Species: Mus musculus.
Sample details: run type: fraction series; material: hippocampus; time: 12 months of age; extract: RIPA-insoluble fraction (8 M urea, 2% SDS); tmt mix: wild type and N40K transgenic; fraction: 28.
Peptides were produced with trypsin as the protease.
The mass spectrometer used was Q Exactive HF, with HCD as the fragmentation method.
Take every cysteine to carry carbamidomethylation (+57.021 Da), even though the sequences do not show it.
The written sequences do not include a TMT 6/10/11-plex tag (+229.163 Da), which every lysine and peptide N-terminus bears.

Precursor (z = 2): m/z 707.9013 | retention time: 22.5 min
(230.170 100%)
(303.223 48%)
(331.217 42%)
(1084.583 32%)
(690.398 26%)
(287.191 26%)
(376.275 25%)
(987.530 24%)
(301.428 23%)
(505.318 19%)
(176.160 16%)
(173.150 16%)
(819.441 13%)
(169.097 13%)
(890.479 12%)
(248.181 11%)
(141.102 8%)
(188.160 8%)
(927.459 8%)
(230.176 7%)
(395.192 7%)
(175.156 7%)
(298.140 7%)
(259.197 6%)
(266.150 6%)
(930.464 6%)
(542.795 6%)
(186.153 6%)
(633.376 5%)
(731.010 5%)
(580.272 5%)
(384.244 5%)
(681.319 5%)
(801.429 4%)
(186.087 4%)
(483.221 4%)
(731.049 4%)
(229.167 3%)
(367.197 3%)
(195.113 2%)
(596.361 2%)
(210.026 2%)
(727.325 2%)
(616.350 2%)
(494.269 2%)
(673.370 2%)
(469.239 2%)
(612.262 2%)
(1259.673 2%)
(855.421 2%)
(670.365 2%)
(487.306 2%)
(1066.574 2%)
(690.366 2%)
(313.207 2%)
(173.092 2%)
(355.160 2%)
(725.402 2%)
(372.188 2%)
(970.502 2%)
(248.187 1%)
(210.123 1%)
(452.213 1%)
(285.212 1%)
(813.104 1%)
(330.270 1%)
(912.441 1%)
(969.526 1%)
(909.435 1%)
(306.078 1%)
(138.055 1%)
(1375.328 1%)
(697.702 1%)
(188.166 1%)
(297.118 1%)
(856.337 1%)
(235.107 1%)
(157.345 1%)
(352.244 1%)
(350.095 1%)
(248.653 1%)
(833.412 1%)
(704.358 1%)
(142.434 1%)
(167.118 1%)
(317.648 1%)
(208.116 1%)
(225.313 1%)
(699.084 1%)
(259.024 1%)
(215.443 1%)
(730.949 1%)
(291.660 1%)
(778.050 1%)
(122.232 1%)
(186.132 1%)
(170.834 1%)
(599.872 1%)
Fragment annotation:
y1 +K	376.275
y2 +E	505.318
y3 +Q	633.376
y4 +G	690.398
y5 +E	819.441
y6 +A	890.479
y7 +P	987.530
y7(2+)	494.269
y8 +P	1084.583
y8(2+)	542.795
b1 +T	331.217
b4 +PPA	596.361
b5 +E	725.402
y2-H2O	487.306
y3-NH3	616.350
y4-NH3	673.370
y5-H2O	801.429
y7-H2O	969.526
y7-NH3	970.502
y8-H2O	1066.574
a1	303.223
internal-PA-CO	141.102
internal-PP-CO	167.118
internal-PA	169.097
internal-GQ	186.087
internal-PP	195.113
internal-PPA	266.150
internal-PAE	298.140
internal-PAEG	355.160
internal-PPAE	395.192
internal-PPAEG	452.213
internal-PAEGQ	483.221
internal-PPAEGQ	580.272
internal-PAEGQE	612.262
intact tag	230.170
Top candidate: TPPAEGQEK - confident
Mass error: +0.8 ppm
Explained intensity: 66%
Source protein: Translin-associated protein X (Tsnax, Q9QZE7)
Organism: Mus musculus
Neutral mass: 1413.788 Da
Order not fixed by the main ion series: none